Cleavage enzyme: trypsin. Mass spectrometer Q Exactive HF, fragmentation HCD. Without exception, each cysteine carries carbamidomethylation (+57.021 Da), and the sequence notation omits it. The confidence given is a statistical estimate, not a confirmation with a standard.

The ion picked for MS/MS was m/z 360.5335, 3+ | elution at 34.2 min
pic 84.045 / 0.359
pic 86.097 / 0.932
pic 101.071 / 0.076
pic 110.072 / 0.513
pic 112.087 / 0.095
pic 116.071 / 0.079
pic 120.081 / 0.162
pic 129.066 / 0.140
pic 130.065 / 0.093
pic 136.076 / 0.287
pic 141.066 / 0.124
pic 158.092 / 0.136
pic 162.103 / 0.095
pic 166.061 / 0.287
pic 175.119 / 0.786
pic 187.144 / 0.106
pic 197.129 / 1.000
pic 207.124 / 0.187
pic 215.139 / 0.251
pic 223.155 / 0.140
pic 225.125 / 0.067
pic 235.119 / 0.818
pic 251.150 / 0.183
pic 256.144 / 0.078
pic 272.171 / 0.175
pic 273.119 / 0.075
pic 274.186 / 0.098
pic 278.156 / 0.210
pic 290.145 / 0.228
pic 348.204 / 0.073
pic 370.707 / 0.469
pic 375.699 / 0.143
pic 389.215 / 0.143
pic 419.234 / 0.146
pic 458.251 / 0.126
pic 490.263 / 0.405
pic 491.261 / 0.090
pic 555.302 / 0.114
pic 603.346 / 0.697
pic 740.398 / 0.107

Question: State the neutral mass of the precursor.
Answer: The neutral mass is 1078.579 Da, from (m/z − 1.00728) × 3.

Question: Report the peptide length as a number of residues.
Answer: The peptide is 9 residues long.

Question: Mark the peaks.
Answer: 84.045 (imm E-18); 86.097 (imm L/I); 110.072 (imm H); 112.087 (imm R-17); 158.092 (y1-17); 175.119 (y1); 207.124 (int(PH-28)); 215.139 (a2); 223.155 (int(HL-28)); 225.125 (b2-18); 235.119 (int(PH)); 251.150 (int(HL)); 273.119 (y2-17); 290.145 (y2); 348.204 (int(LPH)); 370.707 (y6^2); 389.215 (y3); 419.234 (y7^2); 490.263 (y4); 603.346 (y5); 740.398 (y6)

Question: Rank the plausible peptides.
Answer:
* ELPHLTVDR, probability 99%

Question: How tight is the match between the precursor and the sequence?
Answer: Expected m/z 360.5330; deviation +1.4 ppm.

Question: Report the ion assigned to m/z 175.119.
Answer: The peak at m/z 175.119 is y1: the last residue (R), charge 1+.

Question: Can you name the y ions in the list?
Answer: y1, y2, y3, y4, y5, y6 and y7.